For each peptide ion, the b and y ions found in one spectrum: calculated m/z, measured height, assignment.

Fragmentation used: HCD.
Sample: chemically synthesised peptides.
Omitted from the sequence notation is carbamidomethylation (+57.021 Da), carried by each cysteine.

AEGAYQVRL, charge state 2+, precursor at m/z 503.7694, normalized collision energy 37
201.087 0.350 [b2]
258.108 0.290 [b3]
288.203 0.100 [y2]
329.146 0.020 [b4]
339.700 0.020 [y5(2+)]
387.271 0.170 [y3]
515.330 0.320 [y4]
678.393 0.440 [y5]
749.430 0.130 [y6]
806.452 1.000 [y7]
935.495 0.040 [y8]

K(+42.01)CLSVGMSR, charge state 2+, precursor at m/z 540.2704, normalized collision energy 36
175.119 0.230 [y1]
331.143 0.300 [b2]
444.228 0.090 [b3]
450.213 0.290 [y4]
531.260 0.020 [b4]
549.281 0.180 [y5]
636.313 0.720 [y6]
749.397 1.000 [y7]
909.428 0.640 [y8]

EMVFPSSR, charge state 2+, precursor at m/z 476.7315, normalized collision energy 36
175.119 0.130 [y1]
223.622 0.140 [y4(2+)]
261.090 0.230 [b2]
262.151 0.030 [y2]
349.183 0.120 [y3]
360.159 0.020 [b3]
446.236 1.000 [y4]
593.304 0.460 [y5]
692.373 0.320 [y6]
823.413 0.020 [y7]

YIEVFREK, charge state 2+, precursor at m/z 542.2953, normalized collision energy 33
147.113 0.020 [y1]
277.155 0.150 [b2]
404.222 0.040 [y6(2+)]
406.197 0.060 [b3]
432.257 0.030 [y3]
460.764 0.060 [y7(2+)]
579.325 0.170 [y4]
678.393 0.280 [y5]
807.436 1.000 [y6]
808.435 0.320 [b6]
920.520 0.120 [y7]

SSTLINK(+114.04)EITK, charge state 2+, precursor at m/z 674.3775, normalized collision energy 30
147.113 0.170 [y1]
175.071 0.080 [b2]
248.160 0.210 [y2]
276.119 0.210 [b3]
361.245 0.060 [y3]
389.203 0.280 [b4]
480.280 0.100 [y7(2+)]
490.287 0.110 [y4]
502.287 0.040 [b5]
536.822 0.070 [y8(2+)]
587.346 0.090 [y9(2+)]
630.862 0.040 [y10(2+)]
732.425 0.220 [y5]
846.468 1.000 [y6]
858.468 0.030 [b7]
959.552 0.870 [y7]
1072.636 0.240 [y8]
1100.595 0.050 [b9]
1173.684 0.090 [y9]

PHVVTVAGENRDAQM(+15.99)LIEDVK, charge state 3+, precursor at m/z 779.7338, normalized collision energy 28
147.113 0.143 [y1]
235.119 1.000 [b2]
246.181 0.286 [y2]
334.187 0.229 [b3]
361.208 0.057 [y3]
433.256 0.114 [b4]
490.251 0.057 [y4]
534.303 0.029 [b5]
724.364 0.057 [y12(2+)]
817.396 0.057 [y14(2+)]
852.915 0.086 [y15(2+)]
867.933 0.057 [b16(2+)]
902.449 0.057 [y16(2+)]
952.973 0.143 [y17(2+)]
1002.507 0.257 [y18(2+)]
1004.516 0.057 [b10]
1046.510 0.057 [b19(2+)]
1052.041 0.229 [y19(2+)]

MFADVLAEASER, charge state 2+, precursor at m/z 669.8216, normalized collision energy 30
175.119 0.130 [y1]
279.116 0.520 [b2]
304.162 0.030 [y2]
350.153 0.170 [b3]
391.194 0.090 [y3]
462.231 0.200 [y4]
465.180 0.280 [b4]
564.249 0.080 [b5]
591.273 0.280 [y5]
604.301 0.020 [y11(2+)]
662.310 0.800 [y6]
677.333 0.030 [b6]
775.394 1.000 [y7]
874.463 0.350 [y8]
989.490 0.490 [y9]
1060.527 0.810 [y10]
1207.595 0.130 [y11]

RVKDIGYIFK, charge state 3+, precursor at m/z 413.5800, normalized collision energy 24
147.113 0.260 [y1]
250.153 0.380 [b4(2+)]
256.177 0.070 [b2]
285.668 0.030 [y4(2+)]
294.181 0.280 [y2]
306.695 0.380 [b5(2+)]
314.179 0.010 [y5(2+)]
335.206 0.030 [b6(2+)]
370.721 0.070 [y6(2+)]
384.272 0.210 [b3]
407.265 0.220 [y3]
416.737 0.200 [b7(2+)]
473.279 0.210 [b8(2+)]
492.282 0.020 [y8(2+)]
499.299 0.440 [b4]
546.814 0.090 [b9(2+)]
570.329 0.210 [y4]
612.383 0.050 [b5]
627.350 1.000 [y5]
669.404 0.050 [b6]
740.434 0.130 [y6]
832.468 0.090 [b7]
855.461 0.050 [y7]
945.552 0.060 [b8]

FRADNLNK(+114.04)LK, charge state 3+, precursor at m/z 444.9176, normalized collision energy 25
147.113 0.120 [y1]
245.624 0.010 [b4(2+)]
260.197 0.190 [y2]
302.646 0.060 [b5(2+)]
304.177 0.020 [b2]
308.692 0.010 [y4(2+)]
359.188 0.030 [b6(2+)]
365.235 0.050 [y5(2+)]
416.209 0.010 [b7(2+)]
490.241 0.130 [b4]
502.335 0.320 [y3]
537.278 0.100 [b8(2+)]
593.820 0.020 [b9(2+)]
604.284 1.000 [b5]
616.378 0.640 [y4]
717.368 0.190 [b6]
729.462 0.040 [y5]
831.411 0.060 [b7]

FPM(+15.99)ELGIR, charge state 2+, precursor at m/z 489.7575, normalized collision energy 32
175.119 0.080 [y1]
245.128 0.050 [b2]
288.203 0.060 [y2]
345.224 0.070 [y3]
367.697 0.030 [y6(2+)]
416.223 1.000 [y7(2+)]
458.309 0.090 [y4]
521.206 0.010 [b4]
587.351 0.170 [y5]
734.387 0.190 [y6]
831.439 0.070 [y7]